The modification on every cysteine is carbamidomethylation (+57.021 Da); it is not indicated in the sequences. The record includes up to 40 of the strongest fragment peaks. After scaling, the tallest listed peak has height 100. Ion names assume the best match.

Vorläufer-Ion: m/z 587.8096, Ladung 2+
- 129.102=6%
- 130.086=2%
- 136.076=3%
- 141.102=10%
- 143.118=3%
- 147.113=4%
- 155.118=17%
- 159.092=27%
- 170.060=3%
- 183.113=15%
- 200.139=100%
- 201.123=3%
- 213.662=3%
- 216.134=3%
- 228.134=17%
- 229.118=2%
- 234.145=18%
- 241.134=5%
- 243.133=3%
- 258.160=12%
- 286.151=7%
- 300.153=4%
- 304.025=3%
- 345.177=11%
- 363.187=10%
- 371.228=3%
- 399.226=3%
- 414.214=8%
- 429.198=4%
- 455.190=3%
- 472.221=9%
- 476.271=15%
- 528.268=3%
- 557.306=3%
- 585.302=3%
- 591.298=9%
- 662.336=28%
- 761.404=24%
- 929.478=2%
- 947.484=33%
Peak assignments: 129.102 (y1-H2O) | 130.086 (y1-NH3) | 147.113 (y1) | 159.092 (W immonium) | 200.139 (a2) | 201.123 (int DI-CO) | 216.134 (y2-H2O) | 228.134 (b2) | 229.118 (int DI) | 234.145 (y2) | 243.133 (int IE) | 300.153 (int ADI) | 345.177 (y3-H2O) | 363.187 (y3) | 399.226 (int VADI) | 414.214 (b3) | 429.198 (int ADIE) | 472.221 (int WVAD) | 476.271 (y4) | 591.298 (y5) | 662.336 (y6) | 761.404 (y7) | 929.478 (y8-H2O) | 947.484 (y8)
Sequence: NIWVADIESK
Confidence: 0.99
Lower-ranked matches: none in contention
Mods: none
Calculated mass: 1173.6030 Da
Bonds covered: 8 of 9
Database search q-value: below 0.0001
Organism: Helicobacter cinaedi
Order not shown by the fragments: N1-I2

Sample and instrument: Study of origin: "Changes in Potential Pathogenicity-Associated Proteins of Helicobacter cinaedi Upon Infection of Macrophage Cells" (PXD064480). The sample derives from Helicobacter cinaedi CCUG 18818 = ATCC BAA-847. Bacterial cells lysed in SDS/urea, reduced with DTT, alkylated with iodoacetamide, trypsin digested, StageTip desalted; nanoLC on 50 cm C18 column, Q Exactive HF-X DDA top-15 HCD; Mascot and X! Tandem search. The sample was digested using trypsin.